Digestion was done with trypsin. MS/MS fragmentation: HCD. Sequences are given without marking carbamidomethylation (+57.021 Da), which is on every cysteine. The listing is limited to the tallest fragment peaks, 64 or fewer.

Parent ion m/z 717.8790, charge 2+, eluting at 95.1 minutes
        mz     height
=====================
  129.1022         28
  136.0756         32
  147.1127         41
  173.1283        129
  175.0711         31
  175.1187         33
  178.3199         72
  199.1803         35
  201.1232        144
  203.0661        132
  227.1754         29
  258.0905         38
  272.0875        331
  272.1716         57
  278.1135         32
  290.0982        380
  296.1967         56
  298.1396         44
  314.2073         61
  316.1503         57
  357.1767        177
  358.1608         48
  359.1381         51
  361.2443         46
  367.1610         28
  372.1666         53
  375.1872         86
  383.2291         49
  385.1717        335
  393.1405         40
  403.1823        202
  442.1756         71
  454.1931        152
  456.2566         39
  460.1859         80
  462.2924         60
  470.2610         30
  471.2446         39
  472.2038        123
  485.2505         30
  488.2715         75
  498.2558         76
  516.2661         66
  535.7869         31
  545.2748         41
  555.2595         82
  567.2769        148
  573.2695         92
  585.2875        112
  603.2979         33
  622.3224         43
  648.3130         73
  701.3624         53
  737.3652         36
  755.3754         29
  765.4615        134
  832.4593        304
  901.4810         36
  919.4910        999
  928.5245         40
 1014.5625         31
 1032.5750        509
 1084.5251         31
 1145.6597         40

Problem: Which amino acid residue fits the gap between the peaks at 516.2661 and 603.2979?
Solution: The gap comes to 87.0318. The residue that fits is serine (S), residue mass 87.0320.

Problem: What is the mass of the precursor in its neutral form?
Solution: Take the m/z, subtract 1.00728, multiply what remains by 2, and you get 1433.743 Da.

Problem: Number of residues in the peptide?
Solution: It has 13 residues.

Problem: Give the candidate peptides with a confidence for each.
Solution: SDSLLSIPCTTIK - very strong, 99%

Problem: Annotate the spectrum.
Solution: 919.4910 (y8), 1032.5750 (y9), 290.0982 (b3), 385.1717 (b4-H2O), 272.0875 (b3-H2O), 832.4593 (y7), 403.1823 (b4), 201.1232 (SL internal), 203.0661 (b2), 173.1283 (SL-CO internal), 585.2875 (b6-H2O), 573.2695 (PCTTI internal), 375.1872 (a4), 460.1859 (PCTT internal), 498.2558 (b5-H2O), 488.2715 (a5), 516.2661 (b5), 314.2073 (SLL internal), 462.2924 (y4), 316.1503 (DSL internal), 296.1967 (SLL-H2O internal), 701.3624 (y6-H2O), 359.1381 (PCT internal), 361.2443 (y3), 298.1396 (DSL-H2O internal), 622.3224 (y5), 147.1127 (y1), 1145.6597 (y10), 258.0905 (PC internal), 901.4810 (y8-H2O), 199.1803 (LL-CO internal), 603.2979 (b6), 1014.5625 (y9-H2O), 175.0711 (a2), 227.1754 (LL internal), 129.1022 (y1-H2O)

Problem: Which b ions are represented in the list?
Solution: b2, b3, b4, b5 and b6.

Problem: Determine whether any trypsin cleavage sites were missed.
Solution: Zero.

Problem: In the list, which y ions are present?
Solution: y1, y3, y4, y5, y7, y8, y9 and y10.

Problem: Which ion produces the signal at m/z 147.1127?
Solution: Peak at m/z 147.1127, assigned y1: the last residue (K), charge 1+.